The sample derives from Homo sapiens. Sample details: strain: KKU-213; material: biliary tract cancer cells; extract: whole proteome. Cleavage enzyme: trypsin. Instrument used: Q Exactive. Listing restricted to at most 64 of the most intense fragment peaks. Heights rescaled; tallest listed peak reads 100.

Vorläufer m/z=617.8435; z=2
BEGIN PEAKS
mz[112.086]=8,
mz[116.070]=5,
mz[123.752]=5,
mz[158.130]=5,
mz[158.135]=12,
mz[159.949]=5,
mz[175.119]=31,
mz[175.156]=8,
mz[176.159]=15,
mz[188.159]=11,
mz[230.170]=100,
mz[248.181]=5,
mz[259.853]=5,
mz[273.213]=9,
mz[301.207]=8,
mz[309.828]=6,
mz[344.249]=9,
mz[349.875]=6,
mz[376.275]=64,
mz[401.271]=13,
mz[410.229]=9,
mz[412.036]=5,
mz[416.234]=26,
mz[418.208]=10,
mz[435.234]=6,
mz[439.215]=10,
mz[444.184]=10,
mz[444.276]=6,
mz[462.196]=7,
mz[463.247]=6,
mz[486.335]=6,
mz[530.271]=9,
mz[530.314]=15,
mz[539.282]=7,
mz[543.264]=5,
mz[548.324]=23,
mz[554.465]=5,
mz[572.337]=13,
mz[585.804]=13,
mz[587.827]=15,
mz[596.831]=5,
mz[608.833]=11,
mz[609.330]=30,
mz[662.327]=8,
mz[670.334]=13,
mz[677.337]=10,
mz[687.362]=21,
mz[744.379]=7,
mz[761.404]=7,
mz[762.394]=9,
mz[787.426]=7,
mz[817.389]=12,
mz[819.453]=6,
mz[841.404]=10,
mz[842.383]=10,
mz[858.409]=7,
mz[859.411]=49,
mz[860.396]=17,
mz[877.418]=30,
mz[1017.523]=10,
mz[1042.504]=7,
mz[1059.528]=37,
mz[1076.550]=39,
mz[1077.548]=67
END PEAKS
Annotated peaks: 112.09 -> immonium R-NH3 | 230.17 -> intact tag | 273.21 -> a1 | 301.21 -> b1 | 376.28 -> y1 | 410.23 -> y5^2+ | 416.23 -> b2 | 444.18 -> internal DRDG | 530.31 -> y3-H2O | 548.32 -> y3 | 572.34 -> b3 | 608.83 -> precursor-H2O^2+ | 609.33 -> precursor-NH3^2+ | 670.33 -> b4-NH3 | 687.36 -> b4 | 744.38 -> b5 | 819.45 -> y5 | 841.40 -> b6-H2O | 842.38 -> b6-NH3 | 859.41 -> b6
Assignment: [+229.1629]-ADRDGDK[+229.1629] - 0.99
Elemental formula: C45[13C]8H89N13[15N]2O18 | Calculated monoisotopic mass: 1233.6719 Da | Precursor mass error: +0.4 ppm | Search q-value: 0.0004 | Protein: Cytoplasmic dynein 1 heavy chain 1 (DYNC1H1, Q14204) | Neutral mass: 1233.672 Da